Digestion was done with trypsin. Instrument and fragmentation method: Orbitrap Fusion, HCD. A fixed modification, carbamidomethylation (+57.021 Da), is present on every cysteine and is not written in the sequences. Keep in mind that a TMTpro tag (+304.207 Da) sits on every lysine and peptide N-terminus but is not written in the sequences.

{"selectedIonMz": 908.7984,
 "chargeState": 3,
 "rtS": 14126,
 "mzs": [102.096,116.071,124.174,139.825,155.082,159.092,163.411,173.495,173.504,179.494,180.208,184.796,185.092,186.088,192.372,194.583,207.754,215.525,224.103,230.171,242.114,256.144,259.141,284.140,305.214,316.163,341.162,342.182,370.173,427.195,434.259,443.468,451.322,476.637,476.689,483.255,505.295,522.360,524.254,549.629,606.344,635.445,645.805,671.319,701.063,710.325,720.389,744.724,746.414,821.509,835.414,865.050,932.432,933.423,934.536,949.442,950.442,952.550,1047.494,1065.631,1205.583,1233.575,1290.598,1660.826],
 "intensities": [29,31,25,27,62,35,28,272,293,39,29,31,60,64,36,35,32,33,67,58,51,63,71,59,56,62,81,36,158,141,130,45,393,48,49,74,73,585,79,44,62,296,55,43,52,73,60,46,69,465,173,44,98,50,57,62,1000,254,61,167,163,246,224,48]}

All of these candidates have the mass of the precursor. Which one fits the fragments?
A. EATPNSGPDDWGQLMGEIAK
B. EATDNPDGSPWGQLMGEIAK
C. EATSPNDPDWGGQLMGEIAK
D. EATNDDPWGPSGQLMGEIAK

D fits best.

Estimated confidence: almost certain, 99%
Fragment matches:
155.082: int(GP)
159.092: imm W
185.092: int(PS)
186.088: int(GQ)
224.103: int(GPS-H2O)
242.114: int(GPS)
256.144: int(PW-CO)
284.140: int(PW)
305.214: whole tag
341.162: int(PWG)
370.173: int(PSGQ)
434.259: b1
451.322: y1
483.255: int(PSGQL)
505.295: b2
522.360: y2
606.344: b3
635.445: y3
720.389: b4
746.414: y12++
821.509: y5
835.414: b5
932.432: b6-H2O
933.423: b6-NH3
934.536: y6-H2O
950.442: b6
952.550: y6
1047.494: b7
1065.631: y7
1205.583: a8
1233.575: b8
1290.598: b9